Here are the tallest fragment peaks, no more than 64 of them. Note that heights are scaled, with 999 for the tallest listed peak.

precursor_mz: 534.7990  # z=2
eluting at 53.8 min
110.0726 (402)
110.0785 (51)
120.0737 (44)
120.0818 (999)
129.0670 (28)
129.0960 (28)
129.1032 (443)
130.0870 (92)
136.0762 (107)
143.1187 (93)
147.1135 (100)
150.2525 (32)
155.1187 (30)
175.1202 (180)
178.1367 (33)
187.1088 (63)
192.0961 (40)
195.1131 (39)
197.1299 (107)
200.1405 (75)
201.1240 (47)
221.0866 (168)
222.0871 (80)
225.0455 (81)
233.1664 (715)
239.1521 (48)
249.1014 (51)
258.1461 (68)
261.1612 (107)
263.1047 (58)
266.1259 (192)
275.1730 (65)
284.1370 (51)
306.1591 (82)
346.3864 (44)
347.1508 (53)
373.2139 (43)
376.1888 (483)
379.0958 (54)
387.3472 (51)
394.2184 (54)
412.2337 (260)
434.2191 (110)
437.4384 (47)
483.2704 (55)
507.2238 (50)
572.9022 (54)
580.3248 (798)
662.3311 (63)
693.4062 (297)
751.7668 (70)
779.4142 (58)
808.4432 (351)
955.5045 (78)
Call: IFDLPAHQK
Match probability: 0.99
Mods: none
Precursor mass error: +6.6 ppm
Intensity explained: 73%
Bond coverage: 8 of 8
Explained peaks: Imm-H = 110.0726 | Imm-F = 120.0818 | y1-H2O+ = 129.1032 | y1-NH3+ = 130.0870 | y1+ = 147.1135 | a2+ = 233.1664 | y2-NH3+ = 258.1461 | b2+ = 261.1612 | int(FD) = 263.1047 | int(HQ) = 266.1259 | y2+ = 275.1730 | int(PAH) = 306.1591 | b3+ = 376.1888 | y3+ = 412.2337 | int(PAHQ) = 434.2191 | y4+ = 483.2704 | y5+ = 580.3248 | y6+ = 693.4062 | y7+ = 808.4432 | y8+ = 955.5045

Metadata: Biological source: Homo sapiens. Precursors were fragmented using HCD.